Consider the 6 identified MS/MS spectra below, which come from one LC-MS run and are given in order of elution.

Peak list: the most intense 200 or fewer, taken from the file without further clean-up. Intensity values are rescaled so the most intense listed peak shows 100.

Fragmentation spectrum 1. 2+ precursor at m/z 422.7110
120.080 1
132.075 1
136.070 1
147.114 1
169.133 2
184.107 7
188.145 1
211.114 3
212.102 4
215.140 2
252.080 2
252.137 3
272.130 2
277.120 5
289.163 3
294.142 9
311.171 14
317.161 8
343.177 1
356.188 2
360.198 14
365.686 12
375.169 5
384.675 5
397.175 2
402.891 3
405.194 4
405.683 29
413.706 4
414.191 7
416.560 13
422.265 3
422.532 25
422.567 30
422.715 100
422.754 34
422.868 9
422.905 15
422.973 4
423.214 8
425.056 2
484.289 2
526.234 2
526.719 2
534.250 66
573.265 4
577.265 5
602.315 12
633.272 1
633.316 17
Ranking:
- NPVC[+71.0371]ANR (fairly high, 90%)
Source protein: DNA replication licensing factor MCM6 (MCM6, Q14566); Precursor neutral mass: 843.407 Da
Ion assignments: 184.107 (a2) | 212.102 (b2) | 272.130 (y2-NH3) | 289.163 (y2) | 294.142 (b3-NH3) | 311.171 (b3) | 317.161 (y5++) | 343.177 (y3-NH3) | 360.198 (y3) | 365.686 (y6++) | 413.706 (p-H2O++) | 414.191 (p-NH3++) | 534.250 (y4) | 633.316 (y5)

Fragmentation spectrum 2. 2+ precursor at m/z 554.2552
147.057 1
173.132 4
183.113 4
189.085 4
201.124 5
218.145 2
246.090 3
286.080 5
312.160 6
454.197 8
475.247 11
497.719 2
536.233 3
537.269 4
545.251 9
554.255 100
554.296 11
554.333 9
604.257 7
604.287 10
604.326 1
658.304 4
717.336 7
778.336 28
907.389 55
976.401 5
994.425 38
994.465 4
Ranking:
- LSEC[+71.0371]EEQAK (fairly high, 90%)
Source protein: Staphylococcal nuclease domain-containing protein 1 (SND1, Q7KZF4); Precursor neutral mass: 1106.496 Da
Ion assignments: 173.132 (a2) | 183.113 (b2-H2O) | 201.124 (b2) | 312.160 (b3-H2O) | 454.197 (y7++) | 475.247 (y4) | 497.719 (y8++) | 545.251 (p-H2O++) | 554.255 (p++) | 604.287 (y5) | 778.336 (y6) | 907.389 (y7) | 976.401 (y8-H2O) | 994.425 (y8)

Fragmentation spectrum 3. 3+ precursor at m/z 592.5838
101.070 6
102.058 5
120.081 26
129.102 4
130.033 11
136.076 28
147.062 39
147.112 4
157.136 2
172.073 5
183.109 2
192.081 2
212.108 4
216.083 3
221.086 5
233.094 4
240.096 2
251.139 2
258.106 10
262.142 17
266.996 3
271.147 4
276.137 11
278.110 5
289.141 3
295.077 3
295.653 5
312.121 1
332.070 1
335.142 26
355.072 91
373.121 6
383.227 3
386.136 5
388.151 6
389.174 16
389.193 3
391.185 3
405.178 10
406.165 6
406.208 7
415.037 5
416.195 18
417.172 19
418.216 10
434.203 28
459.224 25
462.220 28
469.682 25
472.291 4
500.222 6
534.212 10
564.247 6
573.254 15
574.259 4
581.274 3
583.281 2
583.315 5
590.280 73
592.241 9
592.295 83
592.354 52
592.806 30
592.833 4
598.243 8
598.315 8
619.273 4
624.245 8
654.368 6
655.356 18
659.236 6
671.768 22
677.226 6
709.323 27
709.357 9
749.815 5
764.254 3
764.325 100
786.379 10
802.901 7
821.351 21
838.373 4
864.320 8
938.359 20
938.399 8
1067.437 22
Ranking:
- YNGVFQEC[+71.0371]C[+71.0371]QAEDK (fairly high, 90%)
Source protein: Albumin (ALB, P02769); Precursor neutral mass: 1774.730 Da
Ion assignments: 101.070 (Imm-Q) | 120.081 (Imm-F) | 129.102 (y1-H2O) | 136.076 (Imm-Y) | 147.112 (y1) | 172.073 (NG internal) | 240.096 (QE-H2O internal) | 258.106 (QE internal) | 262.142 (y2) | 278.110 (b2) | 391.185 (y3) | 405.178 (FQE internal) | 406.208 (a4) | 416.195 (b4-H2O) | 417.172 (b4-NH3) | 434.203 (b4) | 462.220 (y4) | 469.682 (y7++) | 534.212 (y8++) | 564.247 (b5-NH3) | 573.254 (y5-NH3) | 574.259 (y5-NH3 M+1) | 581.274 (b5) | 590.280 (y5) | 598.243 (y9++) | 671.768 (y10++) | 709.323 (b6) | 749.815 (y12++) | 764.325 (y6) | 821.351 (b7-NH3) | 838.373 (b7) | 938.359 (y7)

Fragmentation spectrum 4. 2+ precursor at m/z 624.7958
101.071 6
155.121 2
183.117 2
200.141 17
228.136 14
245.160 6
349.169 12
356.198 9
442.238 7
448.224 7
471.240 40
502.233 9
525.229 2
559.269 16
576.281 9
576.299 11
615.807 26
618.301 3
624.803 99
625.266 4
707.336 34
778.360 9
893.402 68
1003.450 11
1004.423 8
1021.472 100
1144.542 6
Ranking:
- NLQDAMQVC[+71.0371]R (fairly high, 90%)
Source protein: T-complex protein 1 subunit gamma (CCT3, P49368); Precursor neutral mass: 1247.577 Da
Ion assignments: 101.071 (Imm-Q) | 200.141 (a2) | 228.136 (b2) | 349.169 (y2) | 356.198 (b3) | 502.233 (y8-H2O++) | 525.229 (b5-NH3) | 559.269 (y4-NH3) | 576.299 (y4) | 615.807 (p-H2O++) | 624.803 (p++) | 707.336 (y5) | 778.360 (y6) | 893.402 (y7) | 1003.450 (y8-H2O) | 1004.423 (y8-NH3) | 1021.472 (y8)

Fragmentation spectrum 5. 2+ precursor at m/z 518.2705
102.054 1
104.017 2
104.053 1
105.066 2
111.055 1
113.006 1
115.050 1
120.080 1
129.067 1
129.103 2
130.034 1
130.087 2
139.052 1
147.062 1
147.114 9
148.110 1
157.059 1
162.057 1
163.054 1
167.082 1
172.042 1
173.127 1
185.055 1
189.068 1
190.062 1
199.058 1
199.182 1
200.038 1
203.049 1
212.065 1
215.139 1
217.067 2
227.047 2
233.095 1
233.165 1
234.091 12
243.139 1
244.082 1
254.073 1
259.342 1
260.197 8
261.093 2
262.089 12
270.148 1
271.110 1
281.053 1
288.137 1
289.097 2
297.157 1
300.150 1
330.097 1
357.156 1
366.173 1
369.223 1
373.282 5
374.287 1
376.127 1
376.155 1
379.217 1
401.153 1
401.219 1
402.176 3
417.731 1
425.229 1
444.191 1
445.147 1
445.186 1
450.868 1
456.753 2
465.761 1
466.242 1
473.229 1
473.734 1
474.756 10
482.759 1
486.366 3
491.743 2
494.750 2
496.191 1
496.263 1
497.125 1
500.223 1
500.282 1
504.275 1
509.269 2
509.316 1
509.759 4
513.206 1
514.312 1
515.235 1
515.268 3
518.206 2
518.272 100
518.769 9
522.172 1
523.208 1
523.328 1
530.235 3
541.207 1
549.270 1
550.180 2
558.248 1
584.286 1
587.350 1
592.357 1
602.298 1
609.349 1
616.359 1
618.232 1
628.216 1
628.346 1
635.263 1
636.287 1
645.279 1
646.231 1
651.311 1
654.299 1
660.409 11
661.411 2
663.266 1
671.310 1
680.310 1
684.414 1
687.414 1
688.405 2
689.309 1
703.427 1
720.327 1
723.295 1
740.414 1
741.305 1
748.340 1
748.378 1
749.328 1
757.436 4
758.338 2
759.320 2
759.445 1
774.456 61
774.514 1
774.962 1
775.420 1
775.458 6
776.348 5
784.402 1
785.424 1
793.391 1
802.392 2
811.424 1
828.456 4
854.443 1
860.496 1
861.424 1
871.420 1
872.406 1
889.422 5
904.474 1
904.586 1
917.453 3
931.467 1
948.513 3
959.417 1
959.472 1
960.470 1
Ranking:
- SC[+71.0371]NC[+71.0371]LLLK (fairly high, 90%)
Source protein: Alpha-enolase (ENO1, P06733); Precursor neutral mass: 1034.526 Da
Ion assignments: 129.103 (y1-H2O) | 130.087 (y1-NH3) | 147.114 (y1) | 234.091 (a2) | 260.197 (y2) | 262.089 (b2) | 288.137 (C[+71.0371]L internal) | 289.097 (C[+71.0371]N internal) | 373.282 (y3) | 374.287 (y3 M+1) | 376.127 (b3) | 379.217 (y6-NH3++) | 466.242 (y7-NH3++) | 474.756 (y7++) | 486.366 (y4) | 509.269 (p-H2O++) | 509.759 (p-NH3++) | 514.312 (C[+71.0371]LLL internal) | 515.268 (NC[+71.0371]LL internal) | 518.272 (p++) | 518.769 (p++ M+1) | 550.180 (b4) | 635.263 (a5) | 646.231 (b5-NH3) | 660.409 (y5) | 661.411 (y5 M+1) | 663.266 (b5) | 757.436 (y6-NH3) | 758.338 (b6-H2O) | 759.320 (b6-NH3) | 774.456 (y6) | 776.348 (b6) | 871.420 (b7-H2O) | 872.406 (b7-NH3) | 889.422 (b7) | 931.467 (y7-NH3) | 948.513 (y7)

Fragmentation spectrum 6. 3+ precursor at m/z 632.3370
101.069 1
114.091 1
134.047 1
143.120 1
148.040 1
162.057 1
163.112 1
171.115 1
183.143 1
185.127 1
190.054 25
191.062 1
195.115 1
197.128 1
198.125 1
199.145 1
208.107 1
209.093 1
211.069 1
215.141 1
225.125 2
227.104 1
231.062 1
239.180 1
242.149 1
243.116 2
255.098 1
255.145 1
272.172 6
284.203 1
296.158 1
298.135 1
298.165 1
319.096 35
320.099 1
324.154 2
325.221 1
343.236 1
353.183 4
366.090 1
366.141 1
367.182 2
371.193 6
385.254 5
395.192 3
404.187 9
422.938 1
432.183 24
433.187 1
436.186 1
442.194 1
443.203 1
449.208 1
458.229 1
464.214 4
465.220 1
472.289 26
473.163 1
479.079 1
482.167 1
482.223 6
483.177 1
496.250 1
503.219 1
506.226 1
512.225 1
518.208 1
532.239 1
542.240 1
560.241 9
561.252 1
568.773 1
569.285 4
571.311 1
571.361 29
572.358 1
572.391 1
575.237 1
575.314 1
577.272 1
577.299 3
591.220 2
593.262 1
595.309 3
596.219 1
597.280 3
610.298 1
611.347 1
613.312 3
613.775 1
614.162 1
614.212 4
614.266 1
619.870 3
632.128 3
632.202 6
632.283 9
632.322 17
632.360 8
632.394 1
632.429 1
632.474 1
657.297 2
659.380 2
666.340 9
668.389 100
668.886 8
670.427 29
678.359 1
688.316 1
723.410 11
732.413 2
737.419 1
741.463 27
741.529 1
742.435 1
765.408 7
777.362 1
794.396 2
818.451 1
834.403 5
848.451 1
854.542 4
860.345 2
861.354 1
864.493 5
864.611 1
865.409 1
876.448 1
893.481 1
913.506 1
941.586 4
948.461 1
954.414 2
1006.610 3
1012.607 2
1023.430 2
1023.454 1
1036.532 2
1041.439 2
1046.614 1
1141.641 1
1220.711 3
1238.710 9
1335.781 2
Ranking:
- (ac)-M(ox)ELQPPEASIAVVSIPR (high, 99%)
Source protein: Amino acid transporter heavy chain SLC3A2 (SLC3A2, P08195); Precursor neutral mass: 1893.989 Da
Ion assignments: 162.057 (a1) | 171.115 (AV internal) | 190.054 (b1) | 195.115 (PP internal) | 199.145 (VV internal) | 209.093 (PE-H2O internal) | 227.104 (PE internal) | 242.149 (LQ internal) | 255.098 (b2-CH4SO) | 255.145 (y2-NH3) | 272.172 (y2) | 319.096 (b2) | 320.099 (b2 M+1) | 324.154 (PPE internal) | 353.183 (ELQ-H2O internal) | 371.193 (ELQ internal) | 385.254 (y3) | 395.192 (PPEA internal) | 404.187 (a3) | 432.183 (b3) | 433.187 (b3 M+1) | 472.289 (y4) | 482.223 (PPEAS internal) | 542.240 (b4-H2O) | 560.241 (b4) | 571.361 (y5) | 595.309 (PPEASI internal) | 611.347 (y12-NH3++) | 619.870 (y12++) | 657.297 (b5) | 659.380 (y13-H2O++) | 668.389 (y13++) | 668.886 (y13++ M+1) | 670.427 (y6) | 723.410 (y14-H2O++) | 732.413 (y14++) | 741.463 (y7) | 854.542 (y8) | 941.586 (y9) | 954.414 (b8) | 1012.607 (y10) | 1023.430 (b9-H2O) | 1041.439 (b9) | 1141.641 (y11) | 1220.711 (y12-H2O) | 1238.710 (y12) | 1335.781 (y13)

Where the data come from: The sample originates from Homo sapiens. Experimental condition: strain: SiHa (cervical carcinoma); material: cells; treatment: RB-8 peptide (LIIPATSTKFL); dose: 490.625 µg/mL; time: 24 h; medium: DMEM with 10% fetal bovine serum; method: nanoLC-Q-TOF shotgun proteomics. Digestion of the proteins employed trypsin.